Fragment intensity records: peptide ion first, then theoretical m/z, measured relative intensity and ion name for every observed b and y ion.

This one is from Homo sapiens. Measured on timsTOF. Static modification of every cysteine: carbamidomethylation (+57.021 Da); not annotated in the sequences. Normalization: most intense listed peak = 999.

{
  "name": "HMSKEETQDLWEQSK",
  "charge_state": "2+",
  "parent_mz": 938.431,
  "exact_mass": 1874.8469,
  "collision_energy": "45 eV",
  "ions": [
  {"mz": 491.2460, "ab": 266, "label": "y4"},
  {"mz": 677.3253, "ab": 999, "label": "y5"},
  {"mz": 742.3188, "ab": 426, "label": "b6"},
  {"mz": 790.4094, "ab": 919, "label": "y6"},
  {"mz": 1086.4520, "ab": 999, "label": "b9"}
]
}

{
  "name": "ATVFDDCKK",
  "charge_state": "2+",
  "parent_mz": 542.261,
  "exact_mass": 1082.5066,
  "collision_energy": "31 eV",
  "ions": [
  {"mz": 435.2384, "ab": 801, "label": "y3"},
  {"mz": 534.2559, "ab": 999, "label": "b5"},
  {"mz": 550.2654, "ab": 500, "label": "y4"},
  {"mz": 649.2828, "ab": 551, "label": "b6"},
  {"mz": 665.2923, "ab": 491, "label": "y5"},
  {"mz": 812.3607, "ab": 749, "label": "y6"},
  {"mz": 911.4291, "ab": 474, "label": "y7"},
  {"mz": 1012.4768, "ab": 620, "label": "y8"}
]
}

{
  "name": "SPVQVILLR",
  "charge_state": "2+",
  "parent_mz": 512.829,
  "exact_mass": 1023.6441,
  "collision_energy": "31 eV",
  "ions": [
  {"mz": 401.2871, "ab": 999, "label": "y3"},
  {"mz": 511.2875, "ab": 202, "label": "b5"},
  {"mz": 514.3712, "ab": 424, "label": "y4"},
  {"mz": 613.4396, "ab": 516, "label": "y5"},
  {"mz": 741.4981, "ab": 392, "label": "y6"},
  {"mz": 840.5665, "ab": 131, "label": "y7"},
  {"mz": 937.6193, "ab": 477, "label": "y8"}
]
}